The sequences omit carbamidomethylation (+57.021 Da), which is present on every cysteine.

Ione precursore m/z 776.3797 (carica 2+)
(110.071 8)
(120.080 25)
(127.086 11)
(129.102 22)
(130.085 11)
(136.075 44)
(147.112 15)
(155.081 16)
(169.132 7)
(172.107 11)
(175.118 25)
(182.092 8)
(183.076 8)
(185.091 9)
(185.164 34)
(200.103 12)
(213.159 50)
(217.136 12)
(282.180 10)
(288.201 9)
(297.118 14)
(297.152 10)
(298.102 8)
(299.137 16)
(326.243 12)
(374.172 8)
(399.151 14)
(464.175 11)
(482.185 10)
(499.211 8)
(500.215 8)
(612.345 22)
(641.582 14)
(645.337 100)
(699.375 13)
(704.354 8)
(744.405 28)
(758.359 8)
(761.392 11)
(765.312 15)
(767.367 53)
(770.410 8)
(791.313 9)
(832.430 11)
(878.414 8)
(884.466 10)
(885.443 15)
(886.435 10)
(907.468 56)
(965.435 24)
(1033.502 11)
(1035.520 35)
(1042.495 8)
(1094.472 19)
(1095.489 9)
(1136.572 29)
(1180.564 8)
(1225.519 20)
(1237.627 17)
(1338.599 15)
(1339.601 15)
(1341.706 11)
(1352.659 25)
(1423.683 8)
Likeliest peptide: QADTTQYVPMLER
Probability correct: 0.99
Not ruled out: none found
Mass error: +3.2 ppm
Matched intensity: 47%
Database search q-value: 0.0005
Protein match: Platelet-derived growth factor receptor alpha (PDGFRA, A0A8I3NAN8)
Residues: 761-773
Protein's organism: Canis lupus
Precursor neutral mass: 1550.745 Da
Fragment matches:
- 136.08: immonium Y
- 172.11: a2
- 175.12: y1
- 182.09: b2-H2O
- 183.08: b2-NH3
- 200.10: b2
- 297.12: b3-H2O
- 298.10: b3-NH3
- 374.17: internal MLE
- 399.15: b4-NH3
- 499.21: b5-H2O
- 645.34: y5
- 744.41: y6
- 767.37: p-H2O^2
- 791.31: b7-NH3
- 907.47: y7
- 1035.52: y8
- 1136.57: y9
- 1237.63: y10
- 1352.66: y11
- 1423.68: y12

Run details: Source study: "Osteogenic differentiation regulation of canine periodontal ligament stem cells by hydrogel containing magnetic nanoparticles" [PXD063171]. Species: Canis lupus lupus. Proteins extracted in urea/TEAB with protease inhibitor (EasyPep kit), reduced with TCEP, alkylated with iodoacetamide, digested 3 h, cleaned up, dried and resuspended in 0.1% formic acid; analysed on a Q Exactive. Sample details: material: periodontal ligament stem cells. Enzyme: trypsin. Run on Q Exactive.